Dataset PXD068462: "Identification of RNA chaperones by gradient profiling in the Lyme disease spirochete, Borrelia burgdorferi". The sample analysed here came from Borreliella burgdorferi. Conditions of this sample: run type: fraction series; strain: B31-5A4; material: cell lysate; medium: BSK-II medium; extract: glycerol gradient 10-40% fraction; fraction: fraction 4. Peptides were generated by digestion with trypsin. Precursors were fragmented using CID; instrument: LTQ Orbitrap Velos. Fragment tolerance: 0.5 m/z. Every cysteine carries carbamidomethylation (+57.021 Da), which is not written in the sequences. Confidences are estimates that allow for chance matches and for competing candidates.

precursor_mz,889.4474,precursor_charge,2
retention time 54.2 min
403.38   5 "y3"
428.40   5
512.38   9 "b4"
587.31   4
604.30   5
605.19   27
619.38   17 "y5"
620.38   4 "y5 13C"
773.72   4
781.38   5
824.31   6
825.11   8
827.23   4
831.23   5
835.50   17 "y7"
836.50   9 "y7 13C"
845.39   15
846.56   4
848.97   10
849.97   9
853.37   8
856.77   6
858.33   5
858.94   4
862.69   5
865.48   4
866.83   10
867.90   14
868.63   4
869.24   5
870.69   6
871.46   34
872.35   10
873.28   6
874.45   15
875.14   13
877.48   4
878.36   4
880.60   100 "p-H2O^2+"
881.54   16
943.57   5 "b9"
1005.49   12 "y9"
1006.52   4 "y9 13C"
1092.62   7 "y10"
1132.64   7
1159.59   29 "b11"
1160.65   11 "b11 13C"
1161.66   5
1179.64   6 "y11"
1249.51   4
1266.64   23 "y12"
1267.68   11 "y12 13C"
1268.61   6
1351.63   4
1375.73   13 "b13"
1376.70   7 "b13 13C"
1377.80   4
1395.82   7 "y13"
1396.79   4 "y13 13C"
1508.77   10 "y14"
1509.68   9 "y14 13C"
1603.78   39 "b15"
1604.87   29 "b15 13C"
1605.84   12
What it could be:
  IRIESSSGLSESEIDR (confidence 99%)
Chemical formula: C72H124N22O30
Calculated mass: 1776.8854 Da
Mass error: -2.9 ppm
Matched intensity: 54%
Bonds covered: 10 of 15
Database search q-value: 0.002
Measured neutral mass: 1776.880 Da